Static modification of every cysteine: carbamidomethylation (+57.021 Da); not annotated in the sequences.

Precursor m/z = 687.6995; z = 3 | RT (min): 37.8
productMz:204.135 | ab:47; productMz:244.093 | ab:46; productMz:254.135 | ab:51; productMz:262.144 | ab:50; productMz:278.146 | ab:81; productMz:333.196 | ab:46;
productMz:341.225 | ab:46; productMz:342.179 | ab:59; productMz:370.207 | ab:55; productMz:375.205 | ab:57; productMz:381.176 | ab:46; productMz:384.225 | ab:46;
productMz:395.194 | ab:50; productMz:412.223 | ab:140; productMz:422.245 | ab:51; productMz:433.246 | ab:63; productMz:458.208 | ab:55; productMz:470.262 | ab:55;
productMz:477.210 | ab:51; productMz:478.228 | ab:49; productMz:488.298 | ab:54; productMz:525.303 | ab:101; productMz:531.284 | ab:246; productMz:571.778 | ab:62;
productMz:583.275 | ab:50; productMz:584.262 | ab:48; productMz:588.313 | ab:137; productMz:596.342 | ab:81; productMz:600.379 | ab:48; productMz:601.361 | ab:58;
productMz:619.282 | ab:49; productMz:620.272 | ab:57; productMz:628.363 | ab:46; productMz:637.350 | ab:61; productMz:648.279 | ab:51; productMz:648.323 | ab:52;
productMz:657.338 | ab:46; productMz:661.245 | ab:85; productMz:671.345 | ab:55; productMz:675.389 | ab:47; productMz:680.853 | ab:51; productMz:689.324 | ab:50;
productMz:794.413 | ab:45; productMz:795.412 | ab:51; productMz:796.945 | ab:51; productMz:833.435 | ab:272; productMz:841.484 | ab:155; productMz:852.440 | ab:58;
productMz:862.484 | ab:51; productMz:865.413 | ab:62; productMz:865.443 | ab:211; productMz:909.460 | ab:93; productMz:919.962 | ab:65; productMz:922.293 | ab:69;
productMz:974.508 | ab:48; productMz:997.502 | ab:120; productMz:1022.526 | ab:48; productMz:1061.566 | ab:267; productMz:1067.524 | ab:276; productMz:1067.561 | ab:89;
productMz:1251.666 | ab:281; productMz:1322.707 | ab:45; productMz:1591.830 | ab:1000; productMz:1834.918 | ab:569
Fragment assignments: 204.135: y2 +GK | 833.435: y8 | 1067.524: y10 +AY | 1251.666: y12 +AL | 1322.707: y13 +A | 1591.830: y16 +PTA | 1834.918: y18 +NE | 974.508: y19++ +I | 341.225: b3 +IIN | 470.262: b4 +E | 531.284: y5-NH3 | 852.440: y17-NH3++ | 909.460: y18-NH3++ | 244.093: internal NE | 412.223: internal PTAAA | 525.303: internal PTAAAL
Leading candidate: IINEPTAAALAYGLDKSEGK [90%]
Modifications: none; Formula: C91H149N23O31; Calculated monoisotopic mass: 2060.0790 Da; Backbone bonds with an ion: 9 of 19; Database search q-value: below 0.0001; From protein: Chaperone protein DnaK (dnaK, Q57AD7); Residues: 168-187; Protein's organism: Brucella abortus; Residues whose order the peaks leave open: P5-A7, A9-L10, A11-Y12, G13-E18, G19-K20

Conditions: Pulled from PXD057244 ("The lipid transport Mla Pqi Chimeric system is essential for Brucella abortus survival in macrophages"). Sample from Brucella abortus. Sample conditions: material: cell lysate; extract: Strep-tag affinity pull-down of MpcA (MagStrep XT beads). Digestion was done with trypsin. Note that the instrument was timsTOF Pro.